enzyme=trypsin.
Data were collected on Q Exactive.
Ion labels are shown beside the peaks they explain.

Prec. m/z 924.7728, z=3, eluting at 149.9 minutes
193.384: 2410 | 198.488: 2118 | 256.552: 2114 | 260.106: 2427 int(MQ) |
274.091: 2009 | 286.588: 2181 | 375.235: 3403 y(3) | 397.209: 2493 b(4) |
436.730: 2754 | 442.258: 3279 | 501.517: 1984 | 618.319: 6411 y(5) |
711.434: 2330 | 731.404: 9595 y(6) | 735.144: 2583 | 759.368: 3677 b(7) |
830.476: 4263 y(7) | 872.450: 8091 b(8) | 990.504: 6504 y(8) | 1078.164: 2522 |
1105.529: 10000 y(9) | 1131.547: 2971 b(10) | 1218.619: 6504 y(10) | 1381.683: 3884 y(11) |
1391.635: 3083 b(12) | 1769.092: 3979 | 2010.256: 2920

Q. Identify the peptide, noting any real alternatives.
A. APVEYQALMQMEYLDC(+57.02)VINESLR, probability 0.99

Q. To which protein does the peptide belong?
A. Cytochrome P450 3A (LOC115579252, A0A671TVE8), residues 346 to 368.

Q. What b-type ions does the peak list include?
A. b4, b7, b8, b10 and b12.

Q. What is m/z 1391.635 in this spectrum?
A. Identity of m/z 1391.635: b(12) - the first 12 residues (APVEYQALMQME), charge 1+.